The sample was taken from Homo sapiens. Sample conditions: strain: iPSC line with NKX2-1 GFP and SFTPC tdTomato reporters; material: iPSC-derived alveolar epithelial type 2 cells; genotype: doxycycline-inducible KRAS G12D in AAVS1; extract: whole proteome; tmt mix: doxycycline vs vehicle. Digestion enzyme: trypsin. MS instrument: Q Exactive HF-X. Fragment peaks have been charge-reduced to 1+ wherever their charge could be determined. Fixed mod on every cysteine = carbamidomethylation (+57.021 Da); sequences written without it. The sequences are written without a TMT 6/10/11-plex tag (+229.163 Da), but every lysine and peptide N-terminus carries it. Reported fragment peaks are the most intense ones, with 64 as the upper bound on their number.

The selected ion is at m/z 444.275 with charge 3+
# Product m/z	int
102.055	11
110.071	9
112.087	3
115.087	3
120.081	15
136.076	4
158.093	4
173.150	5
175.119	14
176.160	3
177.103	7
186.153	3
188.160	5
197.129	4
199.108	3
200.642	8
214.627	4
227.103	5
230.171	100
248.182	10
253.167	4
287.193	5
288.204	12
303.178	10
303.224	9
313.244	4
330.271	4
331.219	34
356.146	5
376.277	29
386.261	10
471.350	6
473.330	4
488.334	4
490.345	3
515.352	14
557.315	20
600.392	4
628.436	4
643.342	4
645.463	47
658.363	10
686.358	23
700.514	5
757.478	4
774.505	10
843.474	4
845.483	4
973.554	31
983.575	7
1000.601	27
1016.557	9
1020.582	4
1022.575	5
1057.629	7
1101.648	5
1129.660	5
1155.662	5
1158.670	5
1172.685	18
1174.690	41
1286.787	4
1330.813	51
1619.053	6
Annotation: 376.277 = y1; 645.463 = y3; 774.505 = y4; 1000.601 = y6; 331.219 = b1; 557.315 = b3; 686.358 = b4; 515.352 = y2-17; 628.436 = y3-17; 757.478 = y4-17; 983.575 = y6-17; 303.224 = a1; 658.363 = a4; 1330.813 = prec; 356.146 = internal PEE; 102.055 = E immonium; 112.087 = R-17 immonium; 230.171 = cleaved tag
Possible sequences:
1. TPEEIRK 0.45
2. TPEELRK 0.45